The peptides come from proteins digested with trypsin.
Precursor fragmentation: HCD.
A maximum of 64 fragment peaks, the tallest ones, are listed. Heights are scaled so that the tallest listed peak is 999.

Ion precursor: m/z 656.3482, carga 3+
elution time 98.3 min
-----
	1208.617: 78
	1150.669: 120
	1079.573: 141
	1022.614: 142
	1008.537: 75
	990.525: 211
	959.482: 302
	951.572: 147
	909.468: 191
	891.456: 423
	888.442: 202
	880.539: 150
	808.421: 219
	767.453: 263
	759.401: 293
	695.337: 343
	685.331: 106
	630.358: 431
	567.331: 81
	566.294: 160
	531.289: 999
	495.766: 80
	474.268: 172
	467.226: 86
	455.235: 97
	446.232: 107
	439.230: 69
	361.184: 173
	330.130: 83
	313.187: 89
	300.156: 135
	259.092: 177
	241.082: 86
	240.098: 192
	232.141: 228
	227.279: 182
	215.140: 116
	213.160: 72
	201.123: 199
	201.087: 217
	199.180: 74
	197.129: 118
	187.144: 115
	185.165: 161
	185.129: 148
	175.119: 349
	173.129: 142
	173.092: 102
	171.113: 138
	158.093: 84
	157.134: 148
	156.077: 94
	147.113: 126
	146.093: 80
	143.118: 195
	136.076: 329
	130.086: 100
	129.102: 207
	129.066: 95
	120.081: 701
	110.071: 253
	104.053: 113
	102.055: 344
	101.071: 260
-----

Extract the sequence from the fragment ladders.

For the precursor at m/z 656.3482 in charge state 3+, the neutral mass is 1966.023 Da.

Take water plus a proton (19.018) as the start and read the y series from the C-terminus:
y1 175.119: +156.101 = R
y2 232.141: +57.022 = G
y3 361.184: +129.043 = E
y4 474.268: +113.084 = L/I
y5 531.289: +57.021 = G
y6 630.358: +99.069 = V
y7 759.401: +129.043 = E
y8 888.442: +129.041 = E
y9 959.482: +71.040 = A
Going from the last y ion to the whole peptide (MH+): 1007.55 = a gap (residues unknown)

Reading the b ions from the N-terminus, with a proton (1.007) as the start:
b2 215.140: +214.133 = a gap that may be L/I + T (this step gives no order)
b4 467.226: +252.086 = a gap that may be D + H (this step gives no order)
b5 566.294: +99.068 = V
b6 695.337: +129.043 = E
b7 808.421: +113.084 = L/I
b8 909.468: +101.047 = T
b9 1008.537: +99.069 = V
b10 1079.573: +71.036 = A
b11 1208.617: +129.044 = E

What the steps support is [214.133 Da][252.086 Da]VELTVAEEVGLEGR; they leave the rest open. L stands for leucine or isoleucine, which have the same mass.

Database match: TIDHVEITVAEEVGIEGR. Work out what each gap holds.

The gap of 214.133 is TI, calculated 214.132.
The gap of 252.086 is DH, calculated 252.086.
Whole peptide: calculated 1966.001 Da, measured 1966.023.

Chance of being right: 90%
Fragment annotation: 531.289 y5, 630.358 y6, 891.456 b8-H2O, 175.119 y1, 102.055 imm(E), 695.337 b6, 959.482 y9, 759.401 y7, 110.071 imm(H), 232.141 y2, 808.421 b7, 201.087 AE internal, 990.525 b9-H2O, 888.442 y8, 201.123 TV internal, 143.118 VA-CO internal, 909.468 b8, 259.092 EE internal, 361.184 y3, 474.268 y4, 566.294 b5, 173.129 TV-CO internal, 1079.573 b10, 171.113 VA internal, 300.156 VAE internal, 197.129 b2-H2O, 215.140 b2, 187.144 a2, 446.232 b8-H2O++, 173.092 AE-CO internal, 455.235 b8++, 467.226 b4, 241.082 EE-H2O internal, 158.093 y1-NH3, 330.130 AEE internal, 495.766 b9-H2O++, 1208.617 b11, 1008.537 b9, 439.230 a4